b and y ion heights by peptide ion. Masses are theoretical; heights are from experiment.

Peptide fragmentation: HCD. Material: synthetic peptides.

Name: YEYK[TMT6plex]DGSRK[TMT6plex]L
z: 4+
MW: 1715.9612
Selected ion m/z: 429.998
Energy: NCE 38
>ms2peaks
[132.102:2] (y1+)
[293.113:11] (b2+)
[366.750:2] (y4++)
[395.261:100] (y5++)
[421.271:21] (y7+++)
[452.774:18] (y6++)
[475.626:75] (y8+++)
[489.360:11] (y2+)
[518.640:34] (y9+++)
[631.403:2] (y7++)

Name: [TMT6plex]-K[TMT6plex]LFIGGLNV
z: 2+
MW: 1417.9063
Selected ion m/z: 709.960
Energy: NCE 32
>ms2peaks
[118.086:1] (y1+)
[232.129:20] (y2+)
[345.213:2] (y3+)
[459.256:3] (y5+)
[480.836:36] (b4++)
[509.347:21] (b5++)
[537.857:59] (b6++)
[572.340:3] (y6+)
[587.428:11] (b1+)
[594.399:69] (b7++)
[651.421:100] (b8++)
[700.512:8] (b2+)
[847.581:12] (b3+)
[960.665:10] (b4+)
[1017.686:4] (b5+)
[1074.708:10] (b6+)
[1187.792:8] (b7+)

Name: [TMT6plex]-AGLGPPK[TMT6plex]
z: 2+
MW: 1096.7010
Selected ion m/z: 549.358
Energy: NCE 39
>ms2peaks
[301.207:48] (b1+)
[358.229:63] (b2+)
[376.276:46] (y1+)
[471.313:72] (b3+)
[473.328:41] (y2+)
[528.334:93] (b4+)
[570.381:87] (y3+)
[625.387:9] (b5+)
[627.403:100] (y4+)
[740.487:17] (y5+)
[797.508:35] (y6+)

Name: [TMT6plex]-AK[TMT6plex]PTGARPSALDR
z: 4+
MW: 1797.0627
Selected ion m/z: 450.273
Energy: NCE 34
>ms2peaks
[175.119:67] (y1+)
[301.207:4] (b1+)
[329.680:15] (y6++)
[329.736:23] (b2++)
[380.913:40] (b7+++)
[403.230:6] (y3+)
[428.786:10] (b4++)
[442.275:3] (b9+++)
[457.297:30] (b5++)
[465.954:8] (b10+++)
[474.267:12] (y4+)
[492.816:25] (b6++)
[499.961:9] (y12+++)
[503.649:13] (b11+++)
[541.991:100] (b12+++)
[561.299:13] (y5+)
[570.810:16] (y11++)
[658.352:47] (y6+)
[658.465:3] (b2+)

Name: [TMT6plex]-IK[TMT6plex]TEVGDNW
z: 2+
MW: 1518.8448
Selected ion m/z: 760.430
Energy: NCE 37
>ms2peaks
[205.097:5] (y1+)
[319.140:3] (y2+)
[343.254:11] (b1+)
[465.805:52] (b4++)
[515.339:15] (b5++)
[543.850:9] (b6++)
[601.363:100] (b7++)
[658.385:32] (b8++)
[700.512:7] (b2+)
[801.560:4] (b3+)
[930.602:16] (b4+)
[1029.671:6] (b5+)
[1086.692:4] (b6+)
[1177.605:8] (y8+)
[1201.719:11] (b7+)
[1315.762:5] (b8+)

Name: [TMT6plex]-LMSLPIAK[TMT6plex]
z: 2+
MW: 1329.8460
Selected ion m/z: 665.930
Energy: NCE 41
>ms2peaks
[329.228:1] (y4++)
[343.254:55] (b1+)
[376.276:36] (y1+)
[429.287:1] (y6++)
[447.313:47] (y2+)
[474.295:42] (b2+)
[560.397:7] (y3+)
[561.327:81] (b3+)
[657.450:100] (y4+)
[674.411:42] (b4+)
[770.534:10] (y5+)
[771.464:4] (b5+)
[857.566:12] (y6+)
[884.548:7] (b6+)
[955.585:4] (b7+)
[988.606:10] (y7+)